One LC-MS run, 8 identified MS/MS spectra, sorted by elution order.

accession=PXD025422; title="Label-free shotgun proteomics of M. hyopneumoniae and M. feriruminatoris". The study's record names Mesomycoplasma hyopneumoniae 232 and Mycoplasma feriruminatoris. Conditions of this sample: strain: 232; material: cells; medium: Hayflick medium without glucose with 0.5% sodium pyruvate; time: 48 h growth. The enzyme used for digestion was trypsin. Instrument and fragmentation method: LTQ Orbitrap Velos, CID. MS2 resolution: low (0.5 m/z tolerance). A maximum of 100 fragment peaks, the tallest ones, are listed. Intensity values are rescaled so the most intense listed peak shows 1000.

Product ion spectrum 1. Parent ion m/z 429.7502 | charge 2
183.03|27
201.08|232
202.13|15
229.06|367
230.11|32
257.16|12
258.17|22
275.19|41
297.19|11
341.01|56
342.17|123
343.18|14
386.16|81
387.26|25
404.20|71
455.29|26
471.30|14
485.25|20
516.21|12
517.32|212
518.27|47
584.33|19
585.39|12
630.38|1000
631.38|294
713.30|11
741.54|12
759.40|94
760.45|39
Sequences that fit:
- VELIEQK: confident
Molecular formula: C38H67N9O13 | Monoisotopic mass: 857.4858 Da
Labelled peaks:
275.19 y2 +QK
404.20 y3 +E
517.32 y4 +I
630.38 y5 +L
759.40 y6 +E
229.06 b2 +VE
342.17 b3 +L
455.29 b4 +I
584.33 b5 +E
257.16 y2-H2O
258.17 y2-NH3
386.16 y3-H2O
201.08 a2
518.27 y4 iso1
631.38 y5 iso1
760.45 y6 iso1

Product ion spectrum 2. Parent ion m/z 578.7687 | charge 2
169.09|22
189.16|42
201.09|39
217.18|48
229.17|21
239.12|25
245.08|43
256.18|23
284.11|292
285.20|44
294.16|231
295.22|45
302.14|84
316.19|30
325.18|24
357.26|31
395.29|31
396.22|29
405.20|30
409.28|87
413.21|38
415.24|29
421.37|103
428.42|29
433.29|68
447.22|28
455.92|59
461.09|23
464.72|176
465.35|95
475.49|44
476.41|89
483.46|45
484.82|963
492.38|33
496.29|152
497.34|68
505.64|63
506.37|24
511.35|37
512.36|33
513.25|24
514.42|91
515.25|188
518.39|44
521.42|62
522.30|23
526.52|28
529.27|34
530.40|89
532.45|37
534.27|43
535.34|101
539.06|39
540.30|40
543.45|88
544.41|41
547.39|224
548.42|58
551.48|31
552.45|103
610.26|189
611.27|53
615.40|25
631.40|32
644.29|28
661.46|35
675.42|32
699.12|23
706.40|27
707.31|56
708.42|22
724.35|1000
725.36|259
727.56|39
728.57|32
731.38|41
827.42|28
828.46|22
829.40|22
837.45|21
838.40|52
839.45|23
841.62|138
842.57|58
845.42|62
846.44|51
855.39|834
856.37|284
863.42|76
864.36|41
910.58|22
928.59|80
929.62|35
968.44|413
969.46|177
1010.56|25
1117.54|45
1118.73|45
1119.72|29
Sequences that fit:
- STLMNNSDFK: confident
Molecular formula: C48H77N13O18S | Monoisotopic mass: 1155.5230 Da
Labelled peaks:
294.16 y2 +FK
409.28 y3 +D
496.29 y4 +S
610.26 y5 +N
724.35 y6 +N
855.39 y7 +M
968.44 y8 +L
484.82 y8++
535.34 y9++ +T
189.16 b2 +ST
302.14 b3 +L
433.29 b4 +M
547.39 b5 +N
661.46 b6 +N
863.42 b8 +SD
1010.56 b9 +F
706.40 y6-H2O
707.31 y6-NH3
837.45 y7-H2O
838.40 y7-NH3
284.11 b3-H2O
415.24 b4-H2O
529.27 b5-H2O
644.29 b6-NH3
731.38 b7-NH3
845.42 b8-H2O
405.20 a4
497.34 y4 iso1
548.42 b5 iso1
611.27 y5 iso1
708.42 y6-NH3 iso1
725.36 y6 iso1
839.45 y7-NH3 iso1
856.37 y7 iso1
864.36 b8 iso1
969.46 y8 iso1

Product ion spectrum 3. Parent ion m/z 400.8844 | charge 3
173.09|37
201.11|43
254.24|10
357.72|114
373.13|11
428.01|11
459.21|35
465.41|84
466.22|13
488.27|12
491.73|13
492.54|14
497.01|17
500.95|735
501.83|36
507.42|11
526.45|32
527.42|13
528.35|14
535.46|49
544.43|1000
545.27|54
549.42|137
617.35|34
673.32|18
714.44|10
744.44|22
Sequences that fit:
- ISAGQAFELHK: confident
Molecular formula: C54H85N15O16 | Monoisotopic mass: 1199.6299 Da
Labelled peaks:
526.45 y4
744.44 y6 +AF
465.41 y8++ +GQ
500.95 y9++ +A
544.43 y10++ +S
201.11 b2 +IS
528.35 b6
459.21 b9++ +FEL
535.46 y10-H2O++
173.09 a2
527.42 y4 iso1

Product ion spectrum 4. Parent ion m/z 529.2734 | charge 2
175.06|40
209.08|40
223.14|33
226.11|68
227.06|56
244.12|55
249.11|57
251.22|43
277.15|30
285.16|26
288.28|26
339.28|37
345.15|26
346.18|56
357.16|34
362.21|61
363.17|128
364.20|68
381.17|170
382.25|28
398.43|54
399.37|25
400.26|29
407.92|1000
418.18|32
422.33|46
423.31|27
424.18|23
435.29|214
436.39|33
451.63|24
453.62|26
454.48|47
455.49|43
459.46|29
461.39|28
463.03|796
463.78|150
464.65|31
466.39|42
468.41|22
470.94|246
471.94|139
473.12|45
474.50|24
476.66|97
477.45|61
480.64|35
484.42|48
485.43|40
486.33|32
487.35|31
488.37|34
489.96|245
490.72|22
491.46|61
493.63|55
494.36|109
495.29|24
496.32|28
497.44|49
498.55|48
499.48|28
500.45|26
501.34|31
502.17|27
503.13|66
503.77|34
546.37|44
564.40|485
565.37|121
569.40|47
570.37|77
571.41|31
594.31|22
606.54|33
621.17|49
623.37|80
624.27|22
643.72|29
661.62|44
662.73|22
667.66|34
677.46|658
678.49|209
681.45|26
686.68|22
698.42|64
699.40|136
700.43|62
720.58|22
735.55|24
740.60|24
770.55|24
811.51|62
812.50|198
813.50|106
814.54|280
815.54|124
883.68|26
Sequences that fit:
- DQHLEFLR: confident
Molecular formula: C47H72N14O14 | Monoisotopic mass: 1056.5352 Da
Labelled peaks:
288.28 y2 +LR
435.29 y3 +F
564.40 y4 +E
677.46 y5 +L
814.54 y6 +H
407.92 y6++
244.12 b2 +DQ
381.17 b3 +H
494.36 b4 +L
623.37 b5 +E
546.37 y4-H2O
463.03 y7-H2O++
226.11 b2-H2O
363.17 b3-H2O
382.25 b3 iso1
436.39 y3 iso1
495.29 b4 iso1
565.37 y4 iso1
624.27 b5 iso1
678.49 y5 iso1
815.54 y6 iso1

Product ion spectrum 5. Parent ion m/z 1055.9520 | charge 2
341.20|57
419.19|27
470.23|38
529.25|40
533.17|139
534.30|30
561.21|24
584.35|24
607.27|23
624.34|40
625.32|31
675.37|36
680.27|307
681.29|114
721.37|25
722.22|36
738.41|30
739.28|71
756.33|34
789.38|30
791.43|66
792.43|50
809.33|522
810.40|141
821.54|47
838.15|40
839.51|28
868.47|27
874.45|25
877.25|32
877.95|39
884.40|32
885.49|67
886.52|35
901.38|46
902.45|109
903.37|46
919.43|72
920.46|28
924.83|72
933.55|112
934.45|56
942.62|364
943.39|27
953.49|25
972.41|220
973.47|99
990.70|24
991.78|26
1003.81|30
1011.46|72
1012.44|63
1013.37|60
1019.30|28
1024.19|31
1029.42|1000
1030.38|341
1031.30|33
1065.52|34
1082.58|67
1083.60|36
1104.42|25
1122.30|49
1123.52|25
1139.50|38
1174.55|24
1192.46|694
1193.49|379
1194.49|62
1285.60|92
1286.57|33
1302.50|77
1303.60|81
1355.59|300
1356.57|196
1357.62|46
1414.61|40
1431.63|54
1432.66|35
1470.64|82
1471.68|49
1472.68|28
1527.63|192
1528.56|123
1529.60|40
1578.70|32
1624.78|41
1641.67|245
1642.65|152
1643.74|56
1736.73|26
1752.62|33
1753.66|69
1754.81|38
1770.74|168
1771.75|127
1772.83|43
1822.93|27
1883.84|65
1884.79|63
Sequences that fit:
- NILENGDYYGYEFNEDR: confident
Molecular formula: C93H127N23O34 | Monoisotopic mass: 2109.8916 Da
Labelled peaks:
419.19 y3 +EDR
533.17 y4 +N
680.27 y5 +F
809.33 y6 +E
972.41 y7 +Y
1029.42 y8 +G
1192.46 y9 +Y
1355.59 y10 +Y
1470.64 y11 +D
1527.63 y12 +G
1641.67 y13 +N
1770.74 y14 +E
1883.84 y15 +L
942.62 y15++
341.20 b3 +NIL
470.23 b4 +E
584.35 b5 +N
756.33 b7 +GD
919.43 b8 +Y
1082.58 b9 +Y
1139.50 b10 +G
1302.50 b11 +Y
1431.63 b12 +E
1578.70 b13 +F
791.43 y6-H2O
1011.46 y8-H2O
1174.55 y9-H2O
1752.62 y14-H2O
1753.66 y14-NH3
933.55 y15-H2O++
624.34 b6-NH3
738.41 b7-H2O
739.28 b7-NH3
901.38 b8-H2O
902.45 b8-NH3
1065.52 b9-NH3
1285.60 b11-NH3
1414.61 b12-NH3
534.30 y4 iso1
681.29 y5 iso1
810.40 y6 iso1
903.37 b8-NH3 iso1
920.46 b8 iso1
973.47 y7 iso1
1030.38 y8 iso1
1083.60 b9 iso1
1193.49 y9 iso1
1286.57 b11-NH3 iso1
1356.57 y10 iso1
1432.66 b12 iso1
1471.68 y11 iso1
1528.56 y12 iso1
1642.65 y13 iso1
1754.81 y14-NH3 iso1
1771.75 y14 iso1
1884.79 y15 iso1

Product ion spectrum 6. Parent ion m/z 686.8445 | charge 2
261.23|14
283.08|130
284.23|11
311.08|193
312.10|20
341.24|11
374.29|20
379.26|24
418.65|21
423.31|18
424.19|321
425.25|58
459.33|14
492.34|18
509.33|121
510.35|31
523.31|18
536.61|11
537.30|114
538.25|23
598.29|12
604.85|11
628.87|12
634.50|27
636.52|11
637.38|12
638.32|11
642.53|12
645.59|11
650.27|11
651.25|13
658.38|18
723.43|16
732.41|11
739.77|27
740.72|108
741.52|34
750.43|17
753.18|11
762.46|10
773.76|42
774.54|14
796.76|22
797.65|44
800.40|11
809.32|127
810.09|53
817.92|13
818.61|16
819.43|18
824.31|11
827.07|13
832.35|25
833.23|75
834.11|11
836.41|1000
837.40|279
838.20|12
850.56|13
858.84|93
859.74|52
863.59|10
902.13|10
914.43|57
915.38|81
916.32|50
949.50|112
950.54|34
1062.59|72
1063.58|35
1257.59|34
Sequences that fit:
- YFLIPTDFDNK: confident
Molecular formula: C66H93N13O19 | Monoisotopic mass: 1371.6711 Da
Labelled peaks:
836.41 y7
418.65 y7++
949.50 y8 +I
1062.59 y9 +L
311.08 b2 +YF
424.19 b3 +L
537.30 b4 +I
634.50 b5 +P
832.35 b7-H2O
283.08 a2
509.33 a4
425.25 b3 iso1
538.25 b4 iso1
837.40 y7 iso1
950.54 y8 iso1
1063.58 y9 iso1

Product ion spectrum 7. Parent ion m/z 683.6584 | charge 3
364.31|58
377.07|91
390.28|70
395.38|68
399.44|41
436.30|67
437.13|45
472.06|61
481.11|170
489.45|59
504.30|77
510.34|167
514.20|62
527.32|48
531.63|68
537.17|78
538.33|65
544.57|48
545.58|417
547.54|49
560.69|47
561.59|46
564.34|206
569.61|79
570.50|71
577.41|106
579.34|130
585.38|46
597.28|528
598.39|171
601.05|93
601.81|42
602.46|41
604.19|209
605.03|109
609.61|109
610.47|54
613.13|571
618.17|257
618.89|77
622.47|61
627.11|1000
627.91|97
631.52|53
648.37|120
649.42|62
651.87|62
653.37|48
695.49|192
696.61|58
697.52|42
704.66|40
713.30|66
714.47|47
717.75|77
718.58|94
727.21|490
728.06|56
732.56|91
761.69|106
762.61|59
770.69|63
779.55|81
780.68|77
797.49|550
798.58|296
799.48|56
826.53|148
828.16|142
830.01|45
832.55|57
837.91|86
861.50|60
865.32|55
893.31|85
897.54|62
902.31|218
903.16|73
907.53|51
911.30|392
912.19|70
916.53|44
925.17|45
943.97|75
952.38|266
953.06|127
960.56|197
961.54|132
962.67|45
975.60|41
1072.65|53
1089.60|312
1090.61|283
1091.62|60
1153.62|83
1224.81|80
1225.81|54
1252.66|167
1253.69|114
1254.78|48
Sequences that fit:
- DLFAHTFQEYLSSDFTK: confident
Molecular formula: C95H133N21O30 | Monoisotopic mass: 2047.9527 Da
Labelled peaks:
395.38 y3 +FTK
510.34 y4 +D
597.28 y5 +S
797.49 y7 +LS
609.61 y10++ +QEY
911.30 y15++
832.55 b7
1252.66 b10 +QEY
627.11 b10++
727.21 b12++ +LS
828.16 b14++ +SD
952.38 b16++ +FT
579.34 y5-H2O
779.55 y7-H2O
481.11 y8++ or b8++
545.58 y9++ or b9++
960.56 y8 or b8
1089.60 y9 or b9
598.39 y5 iso1
798.58 y7 iso1
1253.69 b10 iso1

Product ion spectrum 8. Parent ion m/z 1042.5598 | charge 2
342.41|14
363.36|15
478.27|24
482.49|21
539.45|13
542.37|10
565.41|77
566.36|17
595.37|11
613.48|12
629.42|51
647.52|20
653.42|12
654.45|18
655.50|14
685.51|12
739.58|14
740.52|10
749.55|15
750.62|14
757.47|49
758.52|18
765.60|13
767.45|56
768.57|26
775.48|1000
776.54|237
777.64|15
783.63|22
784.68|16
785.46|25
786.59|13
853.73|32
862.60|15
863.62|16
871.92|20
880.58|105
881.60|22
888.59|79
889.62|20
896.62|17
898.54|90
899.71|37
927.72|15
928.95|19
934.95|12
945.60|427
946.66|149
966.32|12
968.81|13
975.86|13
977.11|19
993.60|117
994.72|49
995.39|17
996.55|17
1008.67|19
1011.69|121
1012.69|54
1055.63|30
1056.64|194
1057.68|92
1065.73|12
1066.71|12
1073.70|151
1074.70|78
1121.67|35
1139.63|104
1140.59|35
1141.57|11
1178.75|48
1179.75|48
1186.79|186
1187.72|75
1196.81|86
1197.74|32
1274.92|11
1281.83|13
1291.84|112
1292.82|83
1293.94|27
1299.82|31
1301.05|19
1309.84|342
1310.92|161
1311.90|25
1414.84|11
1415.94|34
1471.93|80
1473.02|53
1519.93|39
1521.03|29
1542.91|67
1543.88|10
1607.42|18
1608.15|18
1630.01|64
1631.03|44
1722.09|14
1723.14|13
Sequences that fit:
- DLLLSAGDLIQGLPLSDTDK: confident
Molecular formula: C91H154N22O33 | Monoisotopic mass: 2083.1049 Da
Labelled peaks:
478.27 y4
565.41 y5 +S
775.48 y7 +PL
888.59 y8 +L
945.60 y9 +G
1073.70 y10 +Q
1186.79 y11 +I
1299.82 y12 +L
1471.93 y14 +GD
1542.91 y15 +A
1630.01 y16 +S
785.46 b8
898.54 b9 +L
1011.69 b10 +I
1139.63 b11 +Q
1196.81 b12 +G
1309.84 b13 +L
1519.93 b15 +PL
1055.63 y10-H2O
1056.64 y10-NH3
767.45 b8-H2O
880.58 b9-H2O
993.60 b10-H2O
1121.67 b11-H2O
1178.75 b12-H2O
1291.84 b13-H2O
566.36 y5 iso1
768.57 b8-H2O iso1
776.54 y7 iso1
786.59 b8 iso1
889.62 y8 iso1
899.71 b9 iso1
946.66 y9 iso1
994.72 b10-H2O iso1
1012.69 b10 iso1
1057.68 y10-NH3 iso1
1074.70 y10 iso1
1140.59 b11 iso1
1187.72 y11 iso1
1197.74 b12 iso1
1310.92 b13 iso1
1473.02 y14 iso1
1521.03 b15 iso1
1543.88 y15 iso1
1631.03 y16 iso1